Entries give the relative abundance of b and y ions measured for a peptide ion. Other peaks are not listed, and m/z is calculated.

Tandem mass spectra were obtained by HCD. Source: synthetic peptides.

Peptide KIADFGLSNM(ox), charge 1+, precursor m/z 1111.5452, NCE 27
166.053 5 y(1)
280.096 15 y(2)
313.223 4 b(3)
367.128 23 y(3)
428.250 21 b(4)
480.212 6 y(4)
537.234 13 y(5)
575.319 36 b(5)
632.340 23 b(6)
684.302 48 y(6)
745.424 100 b(7)
799.329 11 y(7)
832.456 50 b(8)
870.366 16 y(8)
946.499 52 b(9)
983.450 5 y(9)

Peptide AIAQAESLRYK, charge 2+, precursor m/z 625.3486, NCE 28
147.113 7 y(1)
185.128 53 b(2)
256.166 17 b(3)
310.176 8 y(2)
384.224 8 b(4)
455.261 5 b(5)
466.277 7 y(3)
497.769 24 y(8)^2
533.288 100 y(9)^2
552.296 3 b(10)^2
579.361 8 y(4)
589.830 12 y(10)^2
666.393 28 y(5)
795.436 51 y(6)
866.473 97 y(7)
940.521 7 b(9)
994.532 39 y(8)
1065.569 79 y(9)
1103.584 6 b(10)

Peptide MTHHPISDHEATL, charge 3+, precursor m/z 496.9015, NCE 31
132.102 59 y(1)
233.095 24 b(2)
233.150 83 y(2)
254.110 6 b(4)^2
302.637 3 b(5)^2
304.187 3 y(3)
359.179 9 b(6)^2
370.154 49 b(3)
460.208 8 b(8)^2
491.746 21 y(9)^2
507.213 59 b(4)
528.738 81 b(9)^2
560.275 17 y(10)^2
570.288 10 y(5)
593.259 100 b(10)^2
628.777 70 b(11)^2
679.301 65 b(12)^2
685.315 4 y(6)
717.350 9 b(6)
772.347 22 y(7)
885.431 4 y(8)
919.409 20 b(8)
982.484 41 y(9)
1056.468 4 b(9)
1119.543 8 y(10)

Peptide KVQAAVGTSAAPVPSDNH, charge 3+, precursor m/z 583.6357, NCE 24
156.077 6 y(1)
270.120 3 y(2)
285.119 13 y(5)^2
327.700 1 b(7)^2
356.229 2 b(3)
378.224 5 b(8)^2
383.180 45 y(7)^2
385.147 1 y(3)
418.698 12 y(8)^2
421.740 8 b(9)^2
427.266 2 b(4)
457.259 17 b(10)^2
472.179 2 y(4)
492.777 15 b(11)^2
498.303 4 b(5)
541.304 8 b(12)^2
569.231 95 y(5)
590.838 2 b(13)^2
597.372 8 b(6)
654.393 3 b(7)
668.300 5 y(6)
755.441 5 b(8)
765.353 100 y(7)
836.390 8 y(8)
842.473 8 b(9)
907.427 2 y(9)
913.510 16 b(10)
984.547 27 b(11)
1180.668 2 b(13)

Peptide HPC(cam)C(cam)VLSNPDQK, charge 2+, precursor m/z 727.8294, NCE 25
147.113 10 y(1)
235.119 55 b(2)
275.171 35 y(2)
487.251 20 y(4)
659.300 100 y(11)^2
688.326 5 y(6)
801.410 5 y(7)
968.408 15 b(8)
1060.509 10 y(9)
1180.487 15 b(10)
1220.540 40 y(10)
1317.593 10 y(11)

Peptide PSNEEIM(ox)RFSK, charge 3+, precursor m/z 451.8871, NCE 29
147.113 17 y(1)
185.092 18 b(2)
234.145 14 y(2)
299.135 5 b(3)
381.213 3 y(3)
399.221 9 y(6)^2
428.178 17 b(4)
463.742 5 y(7)^2
528.263 14 y(8)^2
537.314 10 y(4)
557.220 18 b(5)
585.285 24 y(9)^2
628.801 100 y(10)^2
670.304 2 b(6)
684.350 18 y(5)
797.434 13 y(6)
926.476 11 y(7)
1055.519 7 y(8)

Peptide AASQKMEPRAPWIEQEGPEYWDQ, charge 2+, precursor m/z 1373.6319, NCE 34
143.081 30 b(2)
147.076 25 y(1)
230.114 9 b(3)
262.103 35 y(2)
358.172 18 b(4)
448.183 41 y(3)
486.267 28 b(5)
611.246 21 y(4)
617.308 44 b(6)
746.350 100 b(7)
798.404 18 b(14)^2
837.341 27 y(6)
894.363 34 y(7)
955.465 33 b(17)^2
999.504 36 b(9)
1068.513 44 b(19)^2
1070.541 38 b(10)
1150.044 32 b(20)^2
1243.084 14 b(21)^2
1300.597 27 b(22)^2
1353.673 32 b(12)
1466.757 53 b(13)
1595.800 66 b(14)
1723.858 34 b(15)
1852.901 80 b(16)
1909.922 43 b(17)

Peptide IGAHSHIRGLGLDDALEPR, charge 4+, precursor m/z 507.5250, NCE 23
136.589 1 y(2)^2
175.119 3 y(1)
257.653 14 y(4)^2
272.172 51 y(2)
293.171 4 y(5)^2
350.685 2 y(6)^2
401.214 58 y(3)
443.246 18 b(13)^3
481.588 45 b(14)^3
505.267 18 b(15)^3
514.298 65 y(4)
521.799 2 b(10)^2
542.962 1 b(16)^3
550.310 8 b(11)^2
585.336 12 y(5)
585.976 2 b(17)^3
606.852 13 b(12)^2
638.670 10 y(18)^3
664.365 21 b(13)^2
700.362 7 y(6)
721.879 100 b(14)^2
757.397 94 b(15)^2
813.939 11 b(16)^2
815.389 2 y(7)

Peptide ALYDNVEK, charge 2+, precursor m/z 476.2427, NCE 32
147.113 5 y(1)
185.128 17 b(2)
276.155 13 y(2)
375.224 7 y(3)
384.182 4 y(6)^2
489.267 18 y(4)
604.294 29 y(5)
767.357 100 y(6)
880.441 5 y(7)

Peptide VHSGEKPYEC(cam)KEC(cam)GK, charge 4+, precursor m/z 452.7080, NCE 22
237.135 28 b(2)
247.107 2 y(4)^2
311.155 2 y(5)^2
319.666 2 b(6)^2
324.167 2 b(3)
364.165 3 y(3)
368.193 1 b(7)^2
390.835 24 y(9)^3
391.170 34 y(6)^2
433.534 3 y(10)^3
449.725 2 b(8)^2
455.691 2 y(7)^2
482.222 2 b(12)^3
493.208 7 y(4)
495.555 5 y(12)^3
510.231 11 b(5)
514.246 9 b(9)^2
524.566 100 y(13)^3
537.223 3 y(8)^2
554.573 2 b(14)^3
570.252 29 y(14)^3
585.750 32 y(9)^2
594.261 2 b(10)^2
621.302 2 y(5)
638.326 6 b(6)
742.829 2 y(12)^2

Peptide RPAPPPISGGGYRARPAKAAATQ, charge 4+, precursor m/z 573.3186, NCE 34
147.076 98 y(1)
211.629 76 b(4)^2
248.124 27 y(2)
254.161 9 b(2)
260.156 85 b(5)^2
308.682 28 b(6)^2
325.198 93 b(3)
365.224 1 b(7)^2
408.740 4 b(8)^2
422.251 40 b(4)
461.235 1 y(5)
511.951 5 b(15)^3
519.304 2 b(5)
610.680 5 b(18)^3
623.674 4 y(19)^3
634.359 9 b(19)^3
652.365 6 y(12)^2
656.025 4 y(20)^3
658.038 32 b(20)^3
681.717 93 b(21)^3
709.387 100 y(14)^2
715.399 82 b(22)^3
737.897 12 y(15)^2
767.423 2 b(15)^2
781.413 40 y(16)^2
816.473 2 b(8)
837.955 10 y(17)^2
851.468 5 b(17)^2
886.482 15 y(18)^2
930.516 2 b(10)
935.008 4 y(19)^2

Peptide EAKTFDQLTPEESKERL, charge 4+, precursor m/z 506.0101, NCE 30
132.102 2 y(1)
288.203 2 y(2)
316.690 4 y(5)^2
329.842 5 y(8)^3
363.524 2 y(9)^3
381.211 1 y(6)^2
417.246 4 y(3)
445.733 5 y(7)^2
494.259 100 y(8)^2
544.783 51 y(9)^2
601.325 8 y(10)^2
631.330 1 y(16)^3
632.373 7 y(5)
665.354 1 y(11)^2
692.325 4 b(6)
761.415 9 y(6)
820.384 3 b(7)
890.458 6 y(7)
987.511 7 y(8)

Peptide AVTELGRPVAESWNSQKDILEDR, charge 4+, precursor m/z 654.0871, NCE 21
171.113 18 b(2)
272.160 4 b(3)
401.203 3 b(4)
514.287 3 b(5)
629.646 1 y(16)^3
700.687 26 y(18)^3
738.382 22 y(19)^3
745.865 1 y(12)^2
781.396 18 y(20)^3
810.387 3 y(13)^2
815.079 100 y(21)^3
845.905 3 y(14)^2
943.966 3 y(16)^2